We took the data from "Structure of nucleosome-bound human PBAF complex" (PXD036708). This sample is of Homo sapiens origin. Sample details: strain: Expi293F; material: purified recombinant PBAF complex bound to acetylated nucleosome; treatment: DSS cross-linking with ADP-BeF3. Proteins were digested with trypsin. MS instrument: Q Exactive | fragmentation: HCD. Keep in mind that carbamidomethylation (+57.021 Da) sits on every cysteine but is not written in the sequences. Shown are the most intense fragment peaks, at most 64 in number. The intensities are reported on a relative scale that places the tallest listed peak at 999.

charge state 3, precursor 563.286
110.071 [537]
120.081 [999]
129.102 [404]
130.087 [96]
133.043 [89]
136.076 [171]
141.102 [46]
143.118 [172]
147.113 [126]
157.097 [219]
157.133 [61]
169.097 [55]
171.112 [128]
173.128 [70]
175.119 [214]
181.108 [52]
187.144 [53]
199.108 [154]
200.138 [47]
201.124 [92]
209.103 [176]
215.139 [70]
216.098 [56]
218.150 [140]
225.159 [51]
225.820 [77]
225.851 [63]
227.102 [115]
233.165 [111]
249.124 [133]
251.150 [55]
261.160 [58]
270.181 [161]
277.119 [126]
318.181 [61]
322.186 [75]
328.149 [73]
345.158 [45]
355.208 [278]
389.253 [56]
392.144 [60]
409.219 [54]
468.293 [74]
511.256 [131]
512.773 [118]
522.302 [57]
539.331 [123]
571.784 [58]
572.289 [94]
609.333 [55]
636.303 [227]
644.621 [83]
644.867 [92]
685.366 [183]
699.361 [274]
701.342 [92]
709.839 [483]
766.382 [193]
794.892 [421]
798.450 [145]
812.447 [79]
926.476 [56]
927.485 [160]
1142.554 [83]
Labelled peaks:
* 120.081 = Imm-F
* 110.071 = Imm-H
* 709.839 = y12²⁺
* 794.892 = y14²⁺
* 129.102 = a2
* 355.208 = y3
* 699.361 = y6
* 636.303 = y11²⁺
* 157.097 = b2
* 766.382 = y13²⁺
* 209.103 = internal-HA
* 143.118 = internal-GL-CO
* 270.181 = b3
* 218.150 = y2
* 249.124 = internal-FE-CO
* 511.256 = y13³⁺
* 171.112 = internal-GL
* 277.119 = internal-FE
* 147.113 = y1
* 539.331 = y5
* 233.165 = internal-LF-CO
* 130.087 = y1-NH3
* 201.124 = y2-NH3
* 133.043 = Imm-C(cam)
* 1142.554 = y10
* 812.447 = y7
* 322.186 = internal-AIH
* 468.293 = y4
* 318.181 = internal-GLF
* 392.144 = internal-FED
* 571.784 = y10²⁺
* 261.160 = internal-LF
* 522.302 = y5-NH3
* 216.098 = internal-TN
* 251.150 = internal-IH
* 181.108 = internal-HA-CO
* 200.138 = y2-H2O
* 345.158 = internal-LCA
Possible sequences:
- VGLFEDTNLCAIHAK (high)
Formula: C74H118N20O23S; Cleavages seen: 12 of 14; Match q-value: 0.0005; Observed mass: 1686.836 Da; Termini: one end was not made by the enzyme; Stretches of unproven order: D6-N8